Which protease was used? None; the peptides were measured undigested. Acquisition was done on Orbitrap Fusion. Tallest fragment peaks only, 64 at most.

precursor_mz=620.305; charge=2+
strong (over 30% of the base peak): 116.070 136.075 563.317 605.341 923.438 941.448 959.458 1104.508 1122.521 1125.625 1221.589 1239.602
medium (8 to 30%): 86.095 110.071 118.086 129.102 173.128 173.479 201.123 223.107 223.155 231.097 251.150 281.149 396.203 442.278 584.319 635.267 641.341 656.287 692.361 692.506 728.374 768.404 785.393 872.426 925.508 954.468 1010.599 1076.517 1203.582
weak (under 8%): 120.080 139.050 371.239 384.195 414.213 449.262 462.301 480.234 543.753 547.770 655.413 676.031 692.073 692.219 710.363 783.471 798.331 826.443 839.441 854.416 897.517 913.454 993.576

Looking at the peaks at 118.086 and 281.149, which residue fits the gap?
Gap 163.063: tyrosine (Y), residue mass 163.063.

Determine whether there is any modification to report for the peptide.
The answer is no.

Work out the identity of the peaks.
86.095,imm. L/I
110.071,imm. H
118.086,y1
136.075,imm. Y
223.155,a2
251.150,b2
281.149,y2
384.195,b8-18^2+
396.203,b3-18
414.213,b3
480.234,b10^2+
584.319,b5
641.341,b6
656.287,y7
710.363,b7-18
728.374,b7
785.393,b8
854.416,b9-18
872.426,b9
941.448,b10-18
959.458,b10
1104.508,b11-18
1122.521,b11
1239.602,precursor

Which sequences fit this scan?
1. HLYGLGSGSSYV (prob. 0.99)

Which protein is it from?
CCR4-NOT transcription complex subunit 7 (CNOT7, Q9UIV1), residues 258 to 269.

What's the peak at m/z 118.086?
For m/z 118.086, the assignment is y1: the last residue (V), charge 1+.